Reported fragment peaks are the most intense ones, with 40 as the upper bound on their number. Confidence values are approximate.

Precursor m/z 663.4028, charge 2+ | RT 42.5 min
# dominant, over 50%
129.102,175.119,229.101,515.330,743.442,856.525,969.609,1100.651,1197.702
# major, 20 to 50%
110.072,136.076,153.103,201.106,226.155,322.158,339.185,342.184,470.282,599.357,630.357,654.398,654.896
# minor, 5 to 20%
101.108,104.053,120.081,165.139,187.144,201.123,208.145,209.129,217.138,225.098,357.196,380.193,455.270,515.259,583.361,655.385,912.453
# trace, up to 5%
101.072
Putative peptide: KPMILLDNILR (very high)
PTMs: none; Elemental formula: C60H108N16O15S; Calculated mass: 1324.7901 Da; Error: +0.7 ppm; Bonds covered: 8 of 10; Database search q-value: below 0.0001; Order not fixed by the main ion series: N8-L10
Annotated peaks: a1 at 101.108, imm. M at 104.053, y1 at 175.119, internal PM-28 at 201.106, b2-18 at 208.145, b2-17 at 209.129, b2 at 226.155, internal PM at 229.101, b3-18 at 339.185, internal PMI at 342.184, b3 at 357.196, internal PMIL at 455.270, b4 at 470.282, y4 at 515.330, b5 at 583.361, y10^2 at 599.357, y5 at 630.357, p-18^2 at 654.398, p-17^2 at 654.896, y6 at 743.442, y7 at 856.525, y8 at 969.609, y9 at 1100.651, y10 at 1197.702

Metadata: Sampled organism(s): Salmonella enterica subsp. enterica serovar Cerro. Sample details: strain: Cerro 87; material: cell lysate pull-down; medium: LB; treatment: PT-modified DNA probe B12 pull-down. The digestion used trypsin. The spectra were recorded on Q Exactive.